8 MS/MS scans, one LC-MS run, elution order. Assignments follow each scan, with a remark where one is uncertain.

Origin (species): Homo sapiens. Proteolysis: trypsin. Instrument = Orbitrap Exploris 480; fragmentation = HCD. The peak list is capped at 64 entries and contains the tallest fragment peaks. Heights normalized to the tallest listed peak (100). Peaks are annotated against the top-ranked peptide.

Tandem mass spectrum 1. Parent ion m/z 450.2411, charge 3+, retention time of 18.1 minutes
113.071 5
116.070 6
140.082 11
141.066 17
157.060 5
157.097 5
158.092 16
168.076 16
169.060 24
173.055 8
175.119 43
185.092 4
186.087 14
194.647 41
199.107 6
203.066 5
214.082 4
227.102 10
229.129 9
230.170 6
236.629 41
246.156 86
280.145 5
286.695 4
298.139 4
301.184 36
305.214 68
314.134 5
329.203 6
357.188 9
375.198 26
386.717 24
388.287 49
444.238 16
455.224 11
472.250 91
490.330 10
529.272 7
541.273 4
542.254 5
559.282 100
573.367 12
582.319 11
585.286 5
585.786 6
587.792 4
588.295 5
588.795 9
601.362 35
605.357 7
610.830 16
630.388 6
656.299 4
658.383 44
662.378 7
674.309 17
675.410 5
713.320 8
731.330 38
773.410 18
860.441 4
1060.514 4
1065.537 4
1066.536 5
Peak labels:
m/z 175.12: y1 +R
m/z 246.16: y2 +A
m/z 375.20: y3 +E
m/z 472.25: y4 +P
m/z 236.63: y4++
m/z 559.28: y5 +S
m/z 280.15: y5++
m/z 674.31: y6 +D
m/z 731.33: y7 +G
m/z 582.32: y8++ +K(+304.21)
m/z 610.83: y9++ +G
m/z 186.09: b2 +QG
m/z 675.41: b4 +K(+304.21)G
m/z 229.13: y2-NH3
m/z 357.19: y3-H2O
m/z 455.22: y4-NH3
m/z 541.27: y5-H2O
m/z 542.25: y5-NH3
m/z 656.30: y6-H2O
m/z 713.32: y7-H2O
m/z 168.08: b2-H2O
m/z 169.06: b2-NH3
m/z 601.36: b3-NH3
m/z 301.18: b3-NH3++
m/z 658.38: b4-NH3
m/z 329.20: b4-H2O++
m/z 773.41: b5-NH3
m/z 386.72: b5-H2O++
m/z 860.44: b6-NH3
m/z 158.09: a2
m/z 444.24: precursor-H2O+++
m/z 157.10: SP-CO internal
m/z 173.06: GD internal
m/z 185.09: SP internal
m/z 199.11: PE-CO internal
m/z 203.07: DS internal
m/z 227.10: PE internal
m/z 298.14: PEA internal
m/z 314.13: SPE internal
m/z 490.33: GK(+304.21) internal
m/z 605.36: K(+304.21)GD internal
m/z 662.38: GK(+304.21)GD internal
m/z 305.21: tag ion
Best candidate: QGK(+304.21)GDSPEAR (99%)
Modified residues: a TMTpro tag on K3
Elemental formula: C49[13C]7H94N16[15N]2O20
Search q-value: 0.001
Taxon: Homo sapiens
Stretches of unproven order: none

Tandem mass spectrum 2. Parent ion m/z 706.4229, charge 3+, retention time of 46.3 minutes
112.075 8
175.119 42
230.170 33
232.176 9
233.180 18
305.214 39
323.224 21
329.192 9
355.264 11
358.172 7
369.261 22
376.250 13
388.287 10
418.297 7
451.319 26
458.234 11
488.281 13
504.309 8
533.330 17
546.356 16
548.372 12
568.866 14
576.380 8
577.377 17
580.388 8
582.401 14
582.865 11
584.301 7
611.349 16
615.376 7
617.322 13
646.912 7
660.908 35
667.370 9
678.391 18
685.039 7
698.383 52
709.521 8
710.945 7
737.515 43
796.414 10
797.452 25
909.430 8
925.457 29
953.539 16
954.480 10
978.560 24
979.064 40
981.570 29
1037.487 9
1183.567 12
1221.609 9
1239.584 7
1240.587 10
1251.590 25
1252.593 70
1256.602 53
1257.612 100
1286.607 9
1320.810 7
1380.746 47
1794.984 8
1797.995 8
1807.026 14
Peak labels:
m/z 451.32: y1 +K(+304.21)
m/z 611.35: y2 +C(+57.02)
m/z 698.38: y3 +S
m/z 797.45: y4 +V
m/z 953.54: y5 +R
m/z 1380.75: y10
m/z 737.52: b1 +(+304.21)-K(+304.21)
m/z 369.26: b1++
m/z 533.33: b5++
m/z 582.87: b6++ +V
m/z 1320.81: b7 +R
m/z 660.91: b7++
m/z 709.52: a1
m/z 305.21: tag ion
Best candidate: (+304.21)-K(+304.21)P(+15.99)GASVRVSC(+57.02)K(+304.21) (65%)

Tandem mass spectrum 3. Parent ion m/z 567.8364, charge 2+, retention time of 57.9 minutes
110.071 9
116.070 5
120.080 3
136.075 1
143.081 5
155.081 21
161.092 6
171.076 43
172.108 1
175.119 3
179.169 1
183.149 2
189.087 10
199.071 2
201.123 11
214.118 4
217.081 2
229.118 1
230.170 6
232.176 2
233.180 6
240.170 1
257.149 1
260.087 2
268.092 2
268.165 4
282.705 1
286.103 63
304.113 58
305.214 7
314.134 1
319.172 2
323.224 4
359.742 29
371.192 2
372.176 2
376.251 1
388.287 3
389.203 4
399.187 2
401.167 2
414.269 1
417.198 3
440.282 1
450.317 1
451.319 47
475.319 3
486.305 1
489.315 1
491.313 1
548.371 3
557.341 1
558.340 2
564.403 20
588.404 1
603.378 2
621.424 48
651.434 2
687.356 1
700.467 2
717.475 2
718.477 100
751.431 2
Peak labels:
m/z 451.32: y1 +K(+304.21)
m/z 564.40: y2 +L
m/z 621.42: y3 +G
m/z 718.48: y4 +P
m/z 359.74: y4++
m/z 189.09: b2 +ST
m/z 304.11: b3 +D
m/z 417.20: b4 +L
m/z 700.47: y4-H2O
m/z 171.08: b2-H2O
m/z 286.10: b3-H2O
m/z 399.19: b4-H2O
m/z 161.09: a2
m/z 389.20: a4
m/z 155.08: PG internal
m/z 199.07: TD-H2O internal
m/z 201.12: DL-CO internal
m/z 217.08: TD internal
m/z 229.12: DL internal
m/z 268.17: LPG internal
m/z 305.21: tag ion
Best candidate: STDLPGLK(+304.21) (99%)
Modified residues: a TMTpro tag on K8
Elemental formula: C44[13C]7H88N10[15N]2O16
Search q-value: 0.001
Taxon: Homo sapiens
Stretches of unproven order: S1-T2

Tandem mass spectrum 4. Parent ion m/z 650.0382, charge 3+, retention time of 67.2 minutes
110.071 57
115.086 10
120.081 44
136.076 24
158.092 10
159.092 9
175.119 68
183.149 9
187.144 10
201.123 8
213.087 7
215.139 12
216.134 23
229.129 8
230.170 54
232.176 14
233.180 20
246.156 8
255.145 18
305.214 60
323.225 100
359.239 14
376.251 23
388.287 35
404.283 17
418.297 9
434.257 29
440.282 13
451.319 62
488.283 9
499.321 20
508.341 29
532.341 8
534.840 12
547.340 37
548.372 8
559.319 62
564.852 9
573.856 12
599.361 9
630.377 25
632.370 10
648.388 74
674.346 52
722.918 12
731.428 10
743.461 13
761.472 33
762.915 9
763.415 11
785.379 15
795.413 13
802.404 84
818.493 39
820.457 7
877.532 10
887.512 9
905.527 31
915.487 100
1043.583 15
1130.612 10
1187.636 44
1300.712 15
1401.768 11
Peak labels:
m/z 175.12: y1 +R
m/z 246.16: y2 +A
m/z 359.24: y3 +I
m/z 488.28: y4 +E
m/z 559.32: y5 +A
m/z 674.35: y6 +D
m/z 802.40: y7 +Q
m/z 915.49: y8 +L
m/z 573.86: b8++
m/z 158.09: y1-NH3
m/z 229.13: y2-NH3
m/z 785.38: y7-NH3
m/z 564.85: b8-H2O++
m/z 215.14: a2
m/z 305.21: tag ion
Best candidate: ELTIGSK(+304.21)LQDAEIAR (99%)
Modified residues: a TMTpro tag on K7
Elemental formula: C78[13C]7H147N21[15N]2O28
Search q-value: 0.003
Taxon: Homo sapiens
Stretches of unproven order: E1-K7

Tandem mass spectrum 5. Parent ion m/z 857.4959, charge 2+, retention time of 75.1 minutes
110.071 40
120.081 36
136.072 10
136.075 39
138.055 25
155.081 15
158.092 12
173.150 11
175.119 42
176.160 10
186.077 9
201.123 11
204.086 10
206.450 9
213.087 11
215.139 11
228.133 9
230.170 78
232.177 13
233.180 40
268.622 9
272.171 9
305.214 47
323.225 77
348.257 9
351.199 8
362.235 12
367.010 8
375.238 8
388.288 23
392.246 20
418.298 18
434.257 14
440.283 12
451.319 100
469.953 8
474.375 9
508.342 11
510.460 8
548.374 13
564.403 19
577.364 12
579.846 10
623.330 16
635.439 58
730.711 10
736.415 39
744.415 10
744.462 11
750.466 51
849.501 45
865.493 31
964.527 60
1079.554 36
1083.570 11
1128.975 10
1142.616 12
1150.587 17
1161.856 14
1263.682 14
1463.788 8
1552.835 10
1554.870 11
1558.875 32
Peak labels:
m/z 451.32: y1 +K(+304.21)
m/z 564.40: y2 +I
m/z 635.44: y3 +A
m/z 750.47: y4 +N(+0.98)
m/z 865.49: y5 +N(+0.98)
m/z 392.25: b1 +(+304.21)-S
m/z 623.33: b4 +SGS
m/z 736.42: b5 +L
m/z 849.50: b6 +L
m/z 964.53: b7 +N(+0.98)
m/z 1079.55: b8 +N(+0.98)
m/z 1150.59: b9 +A
m/z 1263.68: b10 +I
m/z 305.21: tag ion
Best candidate: (+304.21)-SSGSLLN(+0.98)N(+0.98)AIK(+304.21) (99%)
Modified residues: a TMTpro tag on the N-terminus, deamidation on N7, deamidation on N8 and a TMTpro tag on K11
Elemental formula: C62[13C]14H130N14[15N]4O25
Stretches of unproven order: S2-S4

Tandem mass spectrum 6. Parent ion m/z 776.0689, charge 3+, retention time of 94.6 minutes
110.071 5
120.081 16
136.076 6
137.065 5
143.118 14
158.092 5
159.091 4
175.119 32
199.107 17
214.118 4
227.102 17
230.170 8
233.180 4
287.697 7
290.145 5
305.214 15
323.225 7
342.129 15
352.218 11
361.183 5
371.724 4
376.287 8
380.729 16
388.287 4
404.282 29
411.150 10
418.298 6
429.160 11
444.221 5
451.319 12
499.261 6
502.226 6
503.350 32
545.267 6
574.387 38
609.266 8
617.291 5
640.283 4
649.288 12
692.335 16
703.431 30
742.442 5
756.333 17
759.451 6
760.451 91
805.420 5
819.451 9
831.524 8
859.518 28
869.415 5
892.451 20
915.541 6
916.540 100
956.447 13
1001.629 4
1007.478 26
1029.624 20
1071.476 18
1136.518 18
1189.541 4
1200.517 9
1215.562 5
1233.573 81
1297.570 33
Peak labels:
m/z 175.12: y1 +R
m/z 290.15: y2 +D
m/z 361.18: y3 +A
m/z 609.27: y5 +TM(+15.99)
m/z 756.33: y6 +F
m/z 869.42: y7 +I
m/z 956.45: y8 +S
m/z 1071.48: y9 +D
m/z 1200.52: y10 +E
m/z 1297.57: y11 +P
m/z 649.29: y11++
m/z 404.28: b1 +(+304.21)-V
m/z 503.35: b2 +V
m/z 574.39: b3 +A
m/z 703.43: b4 +Q(+0.98)
m/z 760.45: b5 +G
m/z 859.52: b6 +V
m/z 916.54: b7 +G
m/z 1029.62: b8 +I
m/z 158.09: y1-NH3
m/z 137.07: y2-NH3++
m/z 444.22: y4-CH4SO
m/z 545.27: y5-CH4SO
m/z 692.34: y6-CH4SO
m/z 805.42: y7-CH4SO
m/z 892.45: y8-CH4SO
m/z 1007.48: y9-CH4SO
m/z 1136.52: y10-CH4SO
m/z 1233.57: y11-CH4SO
m/z 617.29: y11-CH4SO++
m/z 640.28: y11-H2O++
m/z 742.44: b5-H2O
m/z 376.29: a1
m/z 831.52: a6
m/z 1001.63: a8
m/z 199.11: PE-CO internal
m/z 214.12: GVG internal
m/z 227.10: PE internal
m/z 342.13: PED internal
m/z 429.16: PEDS internal
m/z 120.08: imm(F)
m/z 305.21: tag ion
Best candidate: (+304.21)-VVAQ(+0.98)GVGIPEDSIFTM(+15.99)ADR (99%)
Modified residues: a TMTpro tag on the N-terminus, deamidation on Q4 and oxidation on M16
Elemental formula: C95[13C]7H165N23[15N]2O34S
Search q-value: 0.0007
Taxon: Homo sapiens
Stretches of unproven order: T15-M16

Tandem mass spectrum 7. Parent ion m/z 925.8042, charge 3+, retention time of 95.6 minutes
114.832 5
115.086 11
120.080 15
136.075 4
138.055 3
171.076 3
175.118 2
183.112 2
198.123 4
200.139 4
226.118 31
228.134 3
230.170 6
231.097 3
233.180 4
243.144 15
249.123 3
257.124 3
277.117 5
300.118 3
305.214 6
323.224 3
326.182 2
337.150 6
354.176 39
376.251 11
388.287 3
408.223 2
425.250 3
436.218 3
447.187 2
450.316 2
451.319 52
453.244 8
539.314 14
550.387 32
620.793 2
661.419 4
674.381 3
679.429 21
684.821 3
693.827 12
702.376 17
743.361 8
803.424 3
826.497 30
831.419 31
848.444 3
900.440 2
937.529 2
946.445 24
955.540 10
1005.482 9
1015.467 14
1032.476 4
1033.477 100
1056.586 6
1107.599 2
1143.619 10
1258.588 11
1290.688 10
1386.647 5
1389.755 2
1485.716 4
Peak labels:
m/z 451.32: y1 +K(+304.21)
m/z 550.39: y2 +V
m/z 679.43: y3 +E
m/z 826.50: y4 +F
m/z 955.54: y5 +E
m/z 1056.59: y6 +T
m/z 1143.62: y7 +S
m/z 1290.69: y8 +F
m/z 1389.76: y9 +V
m/z 376.25: b1 +(+304.21)-A
m/z 539.31: b2 +Y
m/z 702.38: b3 +Y
m/z 831.42: b4 +E
m/z 946.45: b5 +N(+0.98)
m/z 1033.48: b6 +S
m/z 1258.59: b8 +PQ
m/z 1386.65: b9 +Q
m/z 1485.72: b10 +V
m/z 661.42: y3-H2O
m/z 937.53: y5-H2O
m/z 1015.47: b6-H2O
m/z 674.38: a3
m/z 803.42: a4
m/z 1005.48: a6
m/z 198.12: PQ-CO internal
m/z 200.14: QV-CO internal
m/z 226.12: PQ internal
m/z 228.13: QV internal
m/z 231.10: TE internal
m/z 249.12: EF-CO internal
m/z 257.12: QQ internal
m/z 277.12: EF internal
m/z 300.12: N(+0.98)SP internal
m/z 354.18: PQQ internal
m/z 453.24: PQQV internal
m/z 120.08: imm(F)
m/z 136.08: imm(Y)
m/z 305.21: tag ion
Best candidate: (+304.21)-AYYEN(+0.98)SPQQVFSTEFEVK(+304.21) (99%)
Modified residues: a TMTpro tag on the N-terminus, deamidation on N5 and a TMTpro tag on K18
Elemental formula: C115[13C]14H189N23[15N]4O40
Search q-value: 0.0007
Taxon: Homo sapiens
Stretches of unproven order: P7-Q8

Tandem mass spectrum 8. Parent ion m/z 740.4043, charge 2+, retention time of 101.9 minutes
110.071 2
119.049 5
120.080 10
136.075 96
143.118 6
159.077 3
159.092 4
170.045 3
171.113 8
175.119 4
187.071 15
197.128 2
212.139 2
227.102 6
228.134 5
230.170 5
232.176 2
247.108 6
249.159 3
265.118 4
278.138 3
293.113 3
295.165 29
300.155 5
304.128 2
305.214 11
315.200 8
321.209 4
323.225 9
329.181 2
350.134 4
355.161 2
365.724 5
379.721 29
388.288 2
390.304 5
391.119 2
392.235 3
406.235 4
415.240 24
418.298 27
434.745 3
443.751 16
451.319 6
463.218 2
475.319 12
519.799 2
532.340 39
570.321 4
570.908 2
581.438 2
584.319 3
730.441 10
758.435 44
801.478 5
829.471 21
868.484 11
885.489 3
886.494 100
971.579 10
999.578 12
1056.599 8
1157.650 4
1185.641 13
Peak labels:
m/z 295.17: y2 +YL
m/z 418.30: b1 +(+304.21)-L
m/z 475.32: b2 +G
m/z 532.34: b3 +G
m/z 758.44: b5 +PE
m/z 829.47: b6 +A
m/z 886.49: b7 +G
m/z 999.58: b8 +L
m/z 1056.60: b9 +G
m/z 1185.64: b10 +E
m/z 463.22: y4-H2O
m/z 868.48: b7-H2O
m/z 390.30: a1
m/z 730.44: a5
m/z 801.48: a6
m/z 971.58: a8
m/z 1157.65: a10
m/z 143.12: GL-CO internal
m/z 159.08: GE-CO internal
m/z 171.11: GL internal
m/z 187.07: GE internal
m/z 227.10: PE internal
m/z 228.13: GLG internal
m/z 265.12: EY-CO internal
m/z 293.11: EY internal
m/z 300.16: LGE internal
m/z 350.13: GEY internal
m/z 355.16: GPEA internal
m/z 136.08: imm(Y)
m/z 305.21: tag ion
Best candidate: (+304.21)-LGGPEAGLGEYL (99%)
Modified residues: a TMTpro tag on the N-terminus
Elemental formula: C61[13C]7H107N13[15N]2O21
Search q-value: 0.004
Taxon: Homo sapiens
Stretches of unproven order: P4-E5, Y11-L12